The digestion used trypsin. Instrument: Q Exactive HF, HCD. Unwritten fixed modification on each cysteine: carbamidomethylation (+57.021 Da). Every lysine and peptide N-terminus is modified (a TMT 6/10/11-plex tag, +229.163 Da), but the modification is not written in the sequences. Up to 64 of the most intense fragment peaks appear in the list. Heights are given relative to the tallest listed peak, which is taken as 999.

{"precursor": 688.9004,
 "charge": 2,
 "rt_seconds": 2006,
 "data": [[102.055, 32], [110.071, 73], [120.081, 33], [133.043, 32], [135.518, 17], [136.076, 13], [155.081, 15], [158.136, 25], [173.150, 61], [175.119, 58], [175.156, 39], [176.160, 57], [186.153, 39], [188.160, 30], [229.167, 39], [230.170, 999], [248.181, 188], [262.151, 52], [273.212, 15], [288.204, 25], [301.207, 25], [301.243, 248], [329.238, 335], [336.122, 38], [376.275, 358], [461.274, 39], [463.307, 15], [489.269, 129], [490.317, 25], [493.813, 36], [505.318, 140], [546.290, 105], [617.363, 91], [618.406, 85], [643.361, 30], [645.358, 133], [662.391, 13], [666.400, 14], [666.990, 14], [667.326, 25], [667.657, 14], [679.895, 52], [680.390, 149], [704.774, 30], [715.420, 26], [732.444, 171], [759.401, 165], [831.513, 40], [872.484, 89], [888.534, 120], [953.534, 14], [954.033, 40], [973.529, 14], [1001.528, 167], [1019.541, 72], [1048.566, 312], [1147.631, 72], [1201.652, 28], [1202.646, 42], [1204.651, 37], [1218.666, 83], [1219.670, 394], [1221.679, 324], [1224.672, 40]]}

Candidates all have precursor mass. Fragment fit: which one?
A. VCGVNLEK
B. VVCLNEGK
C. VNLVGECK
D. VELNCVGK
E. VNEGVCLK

Option: A; peptide: VCGVNLEK. Matched b and y ions per candidate: 14 for A, 4 for B, 4 for C, 4 for D and 4 for E.

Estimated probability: 0.99
Identified fragments: 230.170 -> tag ion, 376.275 -> y1, 329.238 -> b1, 1048.566 -> y7, 301.243 -> a1, 732.444 -> y4, 1001.528 -> b7, 759.401 -> b5, 680.390 -> parent-NH3++, 505.318 -> y2, 645.358 -> b4, 489.269 -> b2, 888.534 -> y6, 546.290 -> b3, 617.363 -> a4, 872.484 -> b6, 618.406 -> y3, 679.895 -> parent-H2O++, 831.513 -> y5, 461.274 -> a2, 133.043 -> imm(C(cam)), 102.055 -> imm(E), 715.420 -> y4-NH3, 973.529 -> a7